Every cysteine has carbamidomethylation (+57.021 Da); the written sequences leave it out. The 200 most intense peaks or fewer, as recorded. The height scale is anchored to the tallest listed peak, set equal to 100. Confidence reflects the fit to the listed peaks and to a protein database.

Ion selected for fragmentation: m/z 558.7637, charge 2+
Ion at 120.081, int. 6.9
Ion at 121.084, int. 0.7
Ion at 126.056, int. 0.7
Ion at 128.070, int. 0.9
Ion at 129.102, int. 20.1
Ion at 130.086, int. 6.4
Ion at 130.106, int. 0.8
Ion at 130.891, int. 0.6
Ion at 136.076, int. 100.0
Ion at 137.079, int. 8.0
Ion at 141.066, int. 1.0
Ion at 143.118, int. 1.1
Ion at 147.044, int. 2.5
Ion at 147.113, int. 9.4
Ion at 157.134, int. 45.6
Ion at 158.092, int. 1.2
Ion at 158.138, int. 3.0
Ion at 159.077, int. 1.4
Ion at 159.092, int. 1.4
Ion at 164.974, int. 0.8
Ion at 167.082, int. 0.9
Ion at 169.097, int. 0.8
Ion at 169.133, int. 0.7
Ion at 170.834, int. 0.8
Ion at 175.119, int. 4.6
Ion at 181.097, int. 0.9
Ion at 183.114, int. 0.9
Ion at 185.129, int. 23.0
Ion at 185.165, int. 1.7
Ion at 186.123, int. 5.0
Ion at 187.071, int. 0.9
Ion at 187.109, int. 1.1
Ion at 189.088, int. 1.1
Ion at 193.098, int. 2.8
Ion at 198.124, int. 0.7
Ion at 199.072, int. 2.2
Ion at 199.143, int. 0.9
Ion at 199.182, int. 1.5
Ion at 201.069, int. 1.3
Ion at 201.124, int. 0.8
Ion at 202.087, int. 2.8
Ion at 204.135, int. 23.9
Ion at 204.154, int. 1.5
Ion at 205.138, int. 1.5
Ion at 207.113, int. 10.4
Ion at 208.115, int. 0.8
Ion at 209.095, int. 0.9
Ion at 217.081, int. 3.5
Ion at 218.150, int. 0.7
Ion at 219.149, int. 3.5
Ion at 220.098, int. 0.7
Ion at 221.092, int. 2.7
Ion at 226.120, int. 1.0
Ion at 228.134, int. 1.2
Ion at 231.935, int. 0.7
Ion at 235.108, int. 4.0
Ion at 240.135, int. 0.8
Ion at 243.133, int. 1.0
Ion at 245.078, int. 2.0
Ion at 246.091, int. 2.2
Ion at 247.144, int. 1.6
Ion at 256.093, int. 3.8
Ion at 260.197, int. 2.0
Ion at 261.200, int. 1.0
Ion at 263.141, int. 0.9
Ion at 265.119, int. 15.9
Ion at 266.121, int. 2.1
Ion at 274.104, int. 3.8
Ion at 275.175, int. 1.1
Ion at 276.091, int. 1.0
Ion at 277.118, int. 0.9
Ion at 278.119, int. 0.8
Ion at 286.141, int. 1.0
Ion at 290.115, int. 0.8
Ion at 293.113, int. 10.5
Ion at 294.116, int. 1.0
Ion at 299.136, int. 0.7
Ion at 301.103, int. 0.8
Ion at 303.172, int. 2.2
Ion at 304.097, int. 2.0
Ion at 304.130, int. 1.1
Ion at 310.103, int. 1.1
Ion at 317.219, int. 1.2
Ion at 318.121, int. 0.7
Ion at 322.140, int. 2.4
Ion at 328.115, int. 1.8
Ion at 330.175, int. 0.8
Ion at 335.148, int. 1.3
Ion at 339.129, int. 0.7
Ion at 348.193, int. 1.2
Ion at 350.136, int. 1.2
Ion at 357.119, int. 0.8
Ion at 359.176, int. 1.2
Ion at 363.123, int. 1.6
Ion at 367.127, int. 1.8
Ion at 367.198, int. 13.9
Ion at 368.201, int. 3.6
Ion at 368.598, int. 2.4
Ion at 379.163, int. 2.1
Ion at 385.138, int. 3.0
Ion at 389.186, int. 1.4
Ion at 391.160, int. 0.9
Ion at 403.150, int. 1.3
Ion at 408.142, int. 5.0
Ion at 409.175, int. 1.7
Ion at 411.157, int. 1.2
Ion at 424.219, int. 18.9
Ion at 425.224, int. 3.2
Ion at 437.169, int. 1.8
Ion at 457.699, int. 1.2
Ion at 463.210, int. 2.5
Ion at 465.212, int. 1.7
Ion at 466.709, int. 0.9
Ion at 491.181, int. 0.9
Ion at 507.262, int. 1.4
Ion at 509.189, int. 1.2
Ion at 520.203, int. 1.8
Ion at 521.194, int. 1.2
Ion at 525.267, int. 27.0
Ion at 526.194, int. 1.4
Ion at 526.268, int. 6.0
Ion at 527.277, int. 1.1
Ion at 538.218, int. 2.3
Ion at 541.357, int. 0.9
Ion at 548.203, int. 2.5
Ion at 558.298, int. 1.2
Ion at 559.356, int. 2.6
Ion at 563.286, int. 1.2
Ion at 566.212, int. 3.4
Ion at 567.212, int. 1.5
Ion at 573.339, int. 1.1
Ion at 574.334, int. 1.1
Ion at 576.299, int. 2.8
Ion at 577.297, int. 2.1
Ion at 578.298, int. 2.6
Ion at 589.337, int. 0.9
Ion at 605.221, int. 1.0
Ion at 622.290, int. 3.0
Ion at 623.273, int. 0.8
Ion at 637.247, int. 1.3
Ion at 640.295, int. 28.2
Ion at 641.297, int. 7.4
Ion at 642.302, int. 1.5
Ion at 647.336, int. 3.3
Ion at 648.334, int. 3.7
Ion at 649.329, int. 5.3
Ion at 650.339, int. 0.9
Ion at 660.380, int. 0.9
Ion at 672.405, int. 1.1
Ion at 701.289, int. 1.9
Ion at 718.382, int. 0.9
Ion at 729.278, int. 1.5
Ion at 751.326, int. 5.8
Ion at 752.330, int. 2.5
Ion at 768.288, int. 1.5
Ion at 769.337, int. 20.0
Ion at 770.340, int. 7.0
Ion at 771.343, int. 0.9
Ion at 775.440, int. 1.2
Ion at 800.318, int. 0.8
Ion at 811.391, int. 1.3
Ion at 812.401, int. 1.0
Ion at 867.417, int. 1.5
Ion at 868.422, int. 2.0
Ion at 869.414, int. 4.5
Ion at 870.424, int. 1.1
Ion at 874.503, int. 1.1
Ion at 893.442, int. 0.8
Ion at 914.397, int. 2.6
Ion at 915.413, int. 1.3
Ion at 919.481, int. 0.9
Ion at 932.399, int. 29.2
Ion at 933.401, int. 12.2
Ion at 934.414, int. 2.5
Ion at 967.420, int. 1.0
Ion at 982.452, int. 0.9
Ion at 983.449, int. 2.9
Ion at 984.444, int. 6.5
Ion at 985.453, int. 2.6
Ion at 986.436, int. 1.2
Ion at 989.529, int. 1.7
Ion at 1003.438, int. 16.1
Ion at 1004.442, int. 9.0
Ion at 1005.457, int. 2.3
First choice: LAYEDTGYGK (99%)
Modifications: none; Monoisotopic mass: 1115.5135 Da; Precursor error: -0.6 ppm; Share of listed intensity explained: 74%; Bonds covered: 9 of 9; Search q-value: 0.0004; Order not fixed by the main ion series: none
Fragment matches: 129.102 [y(1)-H2O], 130.086 [y(1)-NH3], 130.106 [y(1)-H2O iso1], 136.076 [imm Y], 137.079 [imm Y iso1], 141.066 [internal-TG-H2O], 147.113 [y(1)], 157.134 [a(2)], 158.138 [a(2) iso1], 159.077 [internal-TG], 185.129 [b(2)], 186.123 [y(2)-H2O], 187.109 [y(2)-NH3], 189.088 [internal-DT-CO], 193.098 [internal-GY-CO], 199.072 [internal-DT-H2O], 204.135 [y(2)], 205.138 [y(2) iso1], 207.113 [internal-AY-CO], 208.115 [internal-AY-CO iso1], 217.081 [internal-DT], 221.092 [internal-GY], 235.108 [internal-AY], 245.078 [internal-ED], 256.093 [internal-DTG-H2O], 265.119 [internal-YE-CO], 266.121 [internal-YE-CO iso1], 274.104 [internal-DTG], 293.113 [internal-YE], 294.116 [internal-YE iso1], 304.130 [internal-TGY-H2O], 322.140 [internal-TGY], 348.193 [b(3)], 367.198 [y(3)], 368.201 [y(3) iso1], 379.163 [internal-TGYG], 403.150 [internal-EDTG], 408.142 [internal-YED], 424.219 [y(4)], 425.224 [y(4) iso1], 437.169 [internal-DTGY], 457.699 [y(8)-H2O^2+], 466.709 [y(8)^2+], 507.262 [y(5)-H2O], 509.189 [internal-YEDT], 525.267 [y(5)], 526.268 [y(5) iso1], 622.290 [y(6)-H2O], 623.273 [y(6)-NH3], 640.295 [y(6)], 641.297 [y(6) iso1], 642.302 [y(6) iso2], 751.326 [y(7)-H2O], 752.330 [y(7)-H2O iso1], 769.337 [y(7)], 770.340 [y(7) iso1], 771.343 [y(7) iso2], 914.397 [y(8)-H2O], 932.399 [y(8)], 933.401 [y(8) iso1], 1003.438 [y(9)], 1004.442 [y(9) iso1]

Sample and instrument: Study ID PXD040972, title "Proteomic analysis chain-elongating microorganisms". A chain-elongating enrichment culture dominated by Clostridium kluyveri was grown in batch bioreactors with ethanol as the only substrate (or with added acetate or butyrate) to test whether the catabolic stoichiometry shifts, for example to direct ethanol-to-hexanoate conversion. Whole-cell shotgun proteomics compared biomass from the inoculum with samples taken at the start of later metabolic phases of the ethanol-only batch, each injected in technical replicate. Proteolysis: trypsin. Peptides were fragmented with HCD and the spectra were recorded on Q Exactive.